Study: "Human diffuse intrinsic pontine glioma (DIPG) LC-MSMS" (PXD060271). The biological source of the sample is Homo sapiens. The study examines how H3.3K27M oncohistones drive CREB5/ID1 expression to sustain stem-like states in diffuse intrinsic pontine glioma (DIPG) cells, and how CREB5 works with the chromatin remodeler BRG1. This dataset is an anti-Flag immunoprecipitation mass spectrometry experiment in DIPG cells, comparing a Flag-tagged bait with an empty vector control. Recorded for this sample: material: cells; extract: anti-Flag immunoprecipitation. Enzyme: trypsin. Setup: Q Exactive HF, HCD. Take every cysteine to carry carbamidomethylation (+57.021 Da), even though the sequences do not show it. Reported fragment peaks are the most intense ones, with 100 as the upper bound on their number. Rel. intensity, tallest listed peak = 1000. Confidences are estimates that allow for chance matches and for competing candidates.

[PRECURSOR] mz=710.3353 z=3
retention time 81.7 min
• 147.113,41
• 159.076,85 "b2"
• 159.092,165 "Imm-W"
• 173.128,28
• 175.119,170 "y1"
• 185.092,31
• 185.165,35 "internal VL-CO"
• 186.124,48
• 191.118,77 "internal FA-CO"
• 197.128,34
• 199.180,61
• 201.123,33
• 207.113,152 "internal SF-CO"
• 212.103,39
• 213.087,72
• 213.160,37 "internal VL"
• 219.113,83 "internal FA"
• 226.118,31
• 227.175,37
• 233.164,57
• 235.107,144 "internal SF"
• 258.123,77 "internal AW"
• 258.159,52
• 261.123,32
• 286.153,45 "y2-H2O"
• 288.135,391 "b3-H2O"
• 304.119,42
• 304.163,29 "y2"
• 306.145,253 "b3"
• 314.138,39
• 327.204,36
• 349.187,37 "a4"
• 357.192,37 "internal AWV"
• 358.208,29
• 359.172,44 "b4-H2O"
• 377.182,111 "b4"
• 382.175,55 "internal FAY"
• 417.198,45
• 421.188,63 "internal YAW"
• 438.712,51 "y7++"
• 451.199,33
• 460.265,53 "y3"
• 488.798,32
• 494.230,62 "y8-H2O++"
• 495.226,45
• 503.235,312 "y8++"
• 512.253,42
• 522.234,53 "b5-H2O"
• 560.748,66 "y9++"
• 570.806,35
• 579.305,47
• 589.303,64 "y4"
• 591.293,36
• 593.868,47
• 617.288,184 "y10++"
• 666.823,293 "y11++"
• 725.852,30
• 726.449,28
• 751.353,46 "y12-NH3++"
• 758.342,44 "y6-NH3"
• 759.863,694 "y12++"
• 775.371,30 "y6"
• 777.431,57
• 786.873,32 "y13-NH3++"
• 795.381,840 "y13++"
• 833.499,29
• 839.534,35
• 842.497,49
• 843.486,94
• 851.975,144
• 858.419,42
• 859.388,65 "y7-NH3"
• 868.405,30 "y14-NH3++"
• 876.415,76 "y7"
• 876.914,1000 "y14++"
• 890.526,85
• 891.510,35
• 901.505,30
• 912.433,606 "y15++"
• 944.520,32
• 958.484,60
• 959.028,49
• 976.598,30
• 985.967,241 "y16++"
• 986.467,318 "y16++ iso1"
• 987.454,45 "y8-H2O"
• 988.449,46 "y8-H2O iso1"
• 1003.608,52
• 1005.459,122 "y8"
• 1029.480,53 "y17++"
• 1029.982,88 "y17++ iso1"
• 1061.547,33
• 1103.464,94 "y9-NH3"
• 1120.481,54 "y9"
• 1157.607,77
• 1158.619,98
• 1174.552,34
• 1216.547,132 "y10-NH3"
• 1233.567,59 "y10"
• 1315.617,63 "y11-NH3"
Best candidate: ASFAYAWVLDETGEERER
Conf.: 99%
Modified residues: none; Formula: C94H137N25O32; Theoretical neutral mass: 2127.9861 Da; Error: -1.0 ppm; Explained intensity: 78%; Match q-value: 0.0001; From protein: HBS1-like protein (HBS1L, Q9Y450); Residues: 305-322; Taxon: Homo sapiens